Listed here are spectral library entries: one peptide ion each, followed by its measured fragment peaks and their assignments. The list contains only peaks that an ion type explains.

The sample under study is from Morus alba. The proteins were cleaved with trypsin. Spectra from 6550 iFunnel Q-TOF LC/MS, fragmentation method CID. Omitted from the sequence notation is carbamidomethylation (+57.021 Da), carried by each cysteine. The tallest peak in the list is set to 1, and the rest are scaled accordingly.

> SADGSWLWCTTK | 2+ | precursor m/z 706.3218
-----
(86.096,0.44) immonium L/I
(131.080,0.40) a(2)
(147.111,0.25) y(1)
(274.102,0.66) b(3)
(331.119,0.23) b(4)
(349.207,0.62) y(3)
(418.153,0.38) b(5)
(497.748,0.27) y(7)++
(509.240,0.69) y(4)
(586.227,0.41) b(6)-H2O
(627.279,0.46) y(10)++
(677.299,0.22) y(5)-H2O
(695.313,1.00) y(5)
(717.309,0.23) b(7)
(808.393,0.66) y(6)
(1138.523,0.55) y(9)
-----
Probability: 99%

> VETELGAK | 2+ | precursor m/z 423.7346
-----
(72.080,1.00) immonium V
(84.082,0.30) immonium K-NH3
(86.096,0.61) immonium L/I
(147.112,0.18) y(1)
(201.122,0.56) a(2)
(229.116,0.67) b(2)
(275.170,0.27) y(3)
(414.722,0.44) parent-H2O++
(441.195,0.21) b(4)-H2O
(517.291,0.23) y(5)
(618.344,0.80) y(6)
(747.390,0.17) y(7)
-----
Probability: 95%

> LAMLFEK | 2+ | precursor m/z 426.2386
-----
(86.096,1.00) immonium L/I
(120.079,0.13) immonium F
(130.086,0.07) y(1)-NH3
(157.132,0.29) a(2)
(185.128,0.45) b(2)
(203.083,0.05) internal-AM
(258.147,0.07) y(2)-H2O
(276.153,0.05) y(2)
(316.166,0.15) b(3)
(417.231,0.06) parent-H2O++
(536.308,0.15) y(4)
(667.343,0.29) y(5)
(738.388,0.24) y(6)
-----
Probability: 90%